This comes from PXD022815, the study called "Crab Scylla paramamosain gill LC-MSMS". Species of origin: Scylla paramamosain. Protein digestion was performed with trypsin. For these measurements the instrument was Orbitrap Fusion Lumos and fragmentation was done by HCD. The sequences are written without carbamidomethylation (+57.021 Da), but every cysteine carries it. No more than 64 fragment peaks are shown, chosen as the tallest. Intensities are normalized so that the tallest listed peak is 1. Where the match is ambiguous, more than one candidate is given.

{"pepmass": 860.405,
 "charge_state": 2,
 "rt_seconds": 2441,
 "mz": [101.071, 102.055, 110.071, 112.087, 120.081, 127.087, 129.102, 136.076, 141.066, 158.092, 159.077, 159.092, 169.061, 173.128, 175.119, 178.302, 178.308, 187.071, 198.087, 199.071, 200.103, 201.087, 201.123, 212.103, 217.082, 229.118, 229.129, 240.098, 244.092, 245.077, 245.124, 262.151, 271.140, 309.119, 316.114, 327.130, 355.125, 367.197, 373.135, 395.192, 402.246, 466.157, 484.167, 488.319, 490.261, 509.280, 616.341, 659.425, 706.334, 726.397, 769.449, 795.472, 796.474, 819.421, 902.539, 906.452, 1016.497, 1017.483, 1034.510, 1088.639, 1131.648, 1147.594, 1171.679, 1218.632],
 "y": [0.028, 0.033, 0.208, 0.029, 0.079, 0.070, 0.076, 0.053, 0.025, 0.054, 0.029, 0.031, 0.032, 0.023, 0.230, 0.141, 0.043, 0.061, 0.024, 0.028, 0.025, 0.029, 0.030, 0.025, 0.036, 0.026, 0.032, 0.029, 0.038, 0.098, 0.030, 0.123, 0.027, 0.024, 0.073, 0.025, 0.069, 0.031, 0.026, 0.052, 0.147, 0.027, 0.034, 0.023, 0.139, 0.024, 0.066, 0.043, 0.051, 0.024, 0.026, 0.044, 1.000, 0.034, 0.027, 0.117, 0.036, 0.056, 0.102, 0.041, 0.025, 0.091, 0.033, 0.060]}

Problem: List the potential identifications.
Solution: EGADEAIQSITDVESR (0.99)

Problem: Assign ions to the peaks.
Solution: 175.119 -> y1 | 490.261 -> y4 | 262.151 -> y2 | 906.452 -> y8 | 1034.510 -> y9 | 1147.594 -> y10 | 316.114 -> internal ADE | 355.125 -> b4-H2O | 187.071 -> b2 | 1218.632 -> y11 | 1017.483 -> y9-NH3 | 158.092 -> y1-NH3 | 706.334 -> y6 | 244.092 -> internal GAD | 1016.497 -> y9-H2O | 484.167 -> b5-H2O | 819.421 -> y7 | 102.055 -> a1 | 169.061 -> b2-H2O | 245.124 -> y2-NH3 | 159.077 -> a2 | 240.098 -> b3-H2O | 112.087 -> imm R-NH3 | 101.071 -> imm Q | 373.135 -> b4

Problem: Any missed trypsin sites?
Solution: None present.

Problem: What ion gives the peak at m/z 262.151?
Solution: m/z 262.151 is identified as y2, representing the last 2 residues (SR), charge 1+.

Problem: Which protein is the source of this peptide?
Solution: Laminin subunit alpha (O3P69_010835, A0AAW0TGI6), residues 2591 to 2606.